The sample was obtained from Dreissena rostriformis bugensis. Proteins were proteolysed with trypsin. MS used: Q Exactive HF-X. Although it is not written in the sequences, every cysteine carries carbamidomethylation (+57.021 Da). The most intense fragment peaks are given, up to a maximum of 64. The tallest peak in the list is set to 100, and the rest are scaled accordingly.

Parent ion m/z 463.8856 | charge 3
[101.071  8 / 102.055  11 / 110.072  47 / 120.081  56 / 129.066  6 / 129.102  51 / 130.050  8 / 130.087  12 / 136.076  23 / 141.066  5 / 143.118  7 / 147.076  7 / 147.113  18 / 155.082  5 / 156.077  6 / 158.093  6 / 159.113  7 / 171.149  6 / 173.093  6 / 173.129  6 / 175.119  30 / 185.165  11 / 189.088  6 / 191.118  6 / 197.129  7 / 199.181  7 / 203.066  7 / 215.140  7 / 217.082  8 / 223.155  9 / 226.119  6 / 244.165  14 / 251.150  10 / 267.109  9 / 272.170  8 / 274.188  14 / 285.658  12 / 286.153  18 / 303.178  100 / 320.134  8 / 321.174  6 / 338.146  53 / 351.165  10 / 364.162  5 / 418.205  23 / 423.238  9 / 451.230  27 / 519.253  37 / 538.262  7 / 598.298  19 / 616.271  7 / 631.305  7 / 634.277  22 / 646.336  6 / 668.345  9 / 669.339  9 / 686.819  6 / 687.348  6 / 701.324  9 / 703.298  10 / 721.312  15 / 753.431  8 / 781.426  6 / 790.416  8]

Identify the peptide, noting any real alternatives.
- AEHIFASDTDQR (almost certain, 99%)

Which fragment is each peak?
y1 at 175.119; y2 at 303.178; y3 at 418.205; y4 at 519.253; y5 at 634.277; y6 at 721.312; b3 at 338.146; b4 at 451.230; b4^2 at 226.119; b5 at 598.298; b6 at 669.339; y1-NH3 at 158.093; y2-NH3 at 286.153; y5-H2O at 616.271; y6-H2O at 703.298; b3-H2O at 320.134; a2 at 173.093; a4 at 423.238; int. DT-CO at 189.088; int. SD at 203.066; int. DT at 217.082; int. HI-CO at 223.155; int. HI at 251.150; int. EH at 267.109; immonium Q at 101.071; immonium E at 102.055; immonium H at 110.072; immonium F at 120.081

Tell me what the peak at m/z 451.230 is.
You are looking at b4 at m/z 451.230, which corresponds to the first 4 residues (AEHI), charge 1+.